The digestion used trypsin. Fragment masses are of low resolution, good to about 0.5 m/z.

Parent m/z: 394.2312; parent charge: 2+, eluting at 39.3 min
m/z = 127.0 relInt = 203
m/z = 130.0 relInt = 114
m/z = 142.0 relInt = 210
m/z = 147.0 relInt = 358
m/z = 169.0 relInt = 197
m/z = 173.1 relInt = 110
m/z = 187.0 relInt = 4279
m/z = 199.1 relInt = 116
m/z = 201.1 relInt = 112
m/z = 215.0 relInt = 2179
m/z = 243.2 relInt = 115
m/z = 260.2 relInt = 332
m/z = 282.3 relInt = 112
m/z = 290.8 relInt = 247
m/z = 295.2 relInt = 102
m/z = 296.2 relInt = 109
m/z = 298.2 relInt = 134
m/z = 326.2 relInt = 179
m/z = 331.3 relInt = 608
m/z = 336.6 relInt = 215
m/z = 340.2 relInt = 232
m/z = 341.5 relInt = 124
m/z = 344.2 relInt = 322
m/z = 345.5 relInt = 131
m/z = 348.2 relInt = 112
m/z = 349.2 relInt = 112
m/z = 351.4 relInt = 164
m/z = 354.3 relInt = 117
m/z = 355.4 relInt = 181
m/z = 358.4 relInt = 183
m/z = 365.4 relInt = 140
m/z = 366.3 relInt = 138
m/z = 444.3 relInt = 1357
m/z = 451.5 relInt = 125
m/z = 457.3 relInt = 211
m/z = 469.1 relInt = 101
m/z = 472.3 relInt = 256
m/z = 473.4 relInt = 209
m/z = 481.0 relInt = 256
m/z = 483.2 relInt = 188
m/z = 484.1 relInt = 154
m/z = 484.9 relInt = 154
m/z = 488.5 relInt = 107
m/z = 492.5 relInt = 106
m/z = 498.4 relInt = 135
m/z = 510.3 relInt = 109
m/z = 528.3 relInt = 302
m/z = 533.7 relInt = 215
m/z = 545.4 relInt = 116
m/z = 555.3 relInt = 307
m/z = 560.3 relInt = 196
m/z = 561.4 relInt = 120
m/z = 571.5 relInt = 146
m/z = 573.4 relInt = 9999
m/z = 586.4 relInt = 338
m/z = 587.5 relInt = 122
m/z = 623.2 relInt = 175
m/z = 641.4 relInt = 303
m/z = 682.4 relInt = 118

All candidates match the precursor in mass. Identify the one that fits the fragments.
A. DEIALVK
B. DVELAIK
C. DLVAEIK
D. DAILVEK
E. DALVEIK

B
Count the b and y ions that match: 4 for A, 11 for B, 5 for C, 5 for D and 7 for E.

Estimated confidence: almost certain
Interpreted peaks: 147.0 (y1), 187.0 (a2), 215.0 (b2), 260.2 (y2), 331.3 (y3), 344.2 (b3), 444.3 (y4), 457.3 (b4), 528.3 (b5), 555.3 (y5-H2O), 573.4 (y5), 641.4 (b6)